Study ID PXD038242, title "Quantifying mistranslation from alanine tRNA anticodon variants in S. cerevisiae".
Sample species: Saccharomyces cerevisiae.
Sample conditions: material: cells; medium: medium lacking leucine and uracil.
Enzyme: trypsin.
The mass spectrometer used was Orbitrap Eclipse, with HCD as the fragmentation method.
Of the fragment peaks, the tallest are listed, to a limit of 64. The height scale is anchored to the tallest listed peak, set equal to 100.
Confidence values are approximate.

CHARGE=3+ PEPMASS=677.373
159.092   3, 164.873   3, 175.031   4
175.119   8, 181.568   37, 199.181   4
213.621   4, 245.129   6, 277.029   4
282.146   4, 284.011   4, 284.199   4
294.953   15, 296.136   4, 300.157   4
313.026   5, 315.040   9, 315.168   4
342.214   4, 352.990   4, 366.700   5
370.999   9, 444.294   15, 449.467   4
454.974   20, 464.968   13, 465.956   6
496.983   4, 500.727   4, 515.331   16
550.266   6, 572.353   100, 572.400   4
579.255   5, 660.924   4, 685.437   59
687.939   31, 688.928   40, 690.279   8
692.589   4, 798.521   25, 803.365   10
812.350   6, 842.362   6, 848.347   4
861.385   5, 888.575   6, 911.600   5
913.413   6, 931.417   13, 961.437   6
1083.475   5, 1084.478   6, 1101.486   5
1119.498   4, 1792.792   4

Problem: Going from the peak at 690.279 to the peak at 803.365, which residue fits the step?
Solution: The match is leucine or isoleucine (L/I): gap 113.086, residue mass 113.084.

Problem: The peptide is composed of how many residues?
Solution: 21 amino acid residues.

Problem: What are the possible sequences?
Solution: DGGLEM[Oxidation]ALGASTLLLGAGVIR
Match confidence: secure, 99%

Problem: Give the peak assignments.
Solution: y1 175.119, internal GLE-H2O 282.146, internal LLG 284.199, internal GLE 300.157, y4 444.294, y5 515.331, y6 572.353, y7 685.437, b7 690.279, y8 798.521, b8 803.365, y9 911.600, b10-H2O 913.413, b10 931.417, b12-H2O 1101.486, b12 1119.498

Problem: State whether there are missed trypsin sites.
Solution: There are none.

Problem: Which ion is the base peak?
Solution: m/z 572.353, ion y6, the last 6 residues (GAGVIR), charge 1+.

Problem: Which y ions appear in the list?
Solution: y1, y4, y5, y6, y7, y8 and y9.

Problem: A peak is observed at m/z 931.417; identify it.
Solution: The ion b10 accounts for m/z 931.417: the first 10 residues (DGGLEMALGA), charge 1+.